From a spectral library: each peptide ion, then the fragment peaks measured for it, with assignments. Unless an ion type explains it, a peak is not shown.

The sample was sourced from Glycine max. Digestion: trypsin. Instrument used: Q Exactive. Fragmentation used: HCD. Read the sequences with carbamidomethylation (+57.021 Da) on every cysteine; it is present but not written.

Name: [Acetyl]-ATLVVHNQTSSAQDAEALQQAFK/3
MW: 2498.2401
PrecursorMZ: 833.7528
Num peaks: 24
200.103 19 internal AQ
287.135 18 internal SAQ
294.181 29 y2
310.176 31 b3-H2O
316.114 26 internal DAE
328.186 67 b3
365.218 31 y3
427.255 37 b4
493.274 31 y4
503.769 44 b9++
604.306 25 y5-NH3
621.335 39 y5
663.382 31 b6
734.419 87 y6
805.455 100 y7
905.483 83 b8
934.497 32 y8
1005.534 32 y9
1006.532 71 b9
1120.563 96 y10
1162.585 28 b11-H2O
1233.621 38 b12-H2O
1248.617 23 y11
1251.638 26 b12
Est. probability: 0.99

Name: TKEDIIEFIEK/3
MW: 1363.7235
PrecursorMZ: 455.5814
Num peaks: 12
102.055 35 imm(E)
120.081 26 imm(F)
129.102 69 y1-H2O
147.113 20 y1
230.150 31 b2
258.144 28 y2-H2O
276.155 32 y2
389.239 21 y3
474.219 53 b4
536.307 70 y4
587.303 100 b5
665.348 71 y5
Est. probability: 0.99

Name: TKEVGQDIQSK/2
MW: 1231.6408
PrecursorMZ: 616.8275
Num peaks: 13
129.102 100 y1-H2O
130.086 5 y1-NH3
216.134 6 y2-H2O
230.150 30 b2
234.145 11 y2
286.140 8 internal EVG
359.193 20 b3
362.202 7 y3
475.287 9 y4
758.370 10 b7
775.392 29 y7
874.461 12 y8
1003.501 13 y9
Est. probability: 0.99